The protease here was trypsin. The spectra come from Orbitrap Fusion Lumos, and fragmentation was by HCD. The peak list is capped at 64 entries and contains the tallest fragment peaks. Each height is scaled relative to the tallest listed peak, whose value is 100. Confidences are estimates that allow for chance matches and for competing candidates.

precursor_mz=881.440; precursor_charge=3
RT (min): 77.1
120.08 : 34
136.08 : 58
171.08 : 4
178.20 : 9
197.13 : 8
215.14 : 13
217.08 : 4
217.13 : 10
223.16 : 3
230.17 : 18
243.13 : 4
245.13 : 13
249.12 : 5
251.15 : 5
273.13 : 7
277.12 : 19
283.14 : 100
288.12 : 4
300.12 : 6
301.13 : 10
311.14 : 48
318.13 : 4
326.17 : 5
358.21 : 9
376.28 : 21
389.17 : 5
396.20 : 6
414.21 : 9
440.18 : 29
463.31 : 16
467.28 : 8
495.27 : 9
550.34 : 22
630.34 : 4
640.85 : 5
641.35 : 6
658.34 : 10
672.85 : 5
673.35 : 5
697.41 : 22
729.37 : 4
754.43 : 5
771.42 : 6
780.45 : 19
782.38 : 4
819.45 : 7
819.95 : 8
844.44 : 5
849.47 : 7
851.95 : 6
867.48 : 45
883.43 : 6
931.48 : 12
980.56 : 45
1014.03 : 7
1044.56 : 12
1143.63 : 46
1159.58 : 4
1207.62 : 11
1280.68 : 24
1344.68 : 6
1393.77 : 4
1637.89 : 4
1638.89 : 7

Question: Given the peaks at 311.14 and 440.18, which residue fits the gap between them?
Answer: The gap amounts to 129.04; the matching residue is glutamate (E) at residue mass 129.04.

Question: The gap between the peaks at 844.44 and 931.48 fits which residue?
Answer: The distance between the peaks is 87.04, which fits the residue mass of serine (S), 87.03.

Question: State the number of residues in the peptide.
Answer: Peptide length = 20 residues.

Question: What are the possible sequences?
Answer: YFEITSEAPFLHYLSM(+15.99)FSSK(+229.16)
Estimated confidence: very high, 99%

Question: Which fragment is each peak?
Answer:
376.28	y1
463.31	y2
550.34	y3
697.41	y4
844.44	y5
931.48	y6
1044.56	y7
1207.62	y8
1344.68	y9
672.85	y9++
311.14	b2
440.18	b3
223.16	y2-H2O++
780.45	y5-CH4SO
414.21	y5-NH3++
867.48	y6-CH4SO
980.56	y7-CH4SO
1143.63	y8-CH4SO
1280.68	y9-CH4SO
640.85	y9-CH4SO++
1393.77	y10-CH4SO
1637.89	y12-CH4SO
283.14	a2
197.13	int. IT-H2O
215.14	int. IT
217.08	int. SE
217.13	int. PF-CO
243.13	int. EI
245.13	int. PF
249.12	int. FE-CO
251.15	int. LH
273.13	int. HY-CO
277.12	int. FE
288.12	int. SEA
300.12	int. TSE-H2O
301.13	int. HY
318.13	int. TSE
358.21	int. PFL
389.17	int. TSEA
495.27	int. PFLH
658.34	int. PFLHY
771.42	int. PFLHYL
120.08	F immonium
136.08	Y immonium
230.17	cleaved tag
641.35	y9-CH4SO++ isotope
673.35	y9++ isotope
1638.89	y12-CH4SO isotope

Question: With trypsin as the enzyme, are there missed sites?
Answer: The peptide contains none.

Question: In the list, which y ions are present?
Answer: y1, y2, y3, y4, y5, y6, y7, y8 and y9.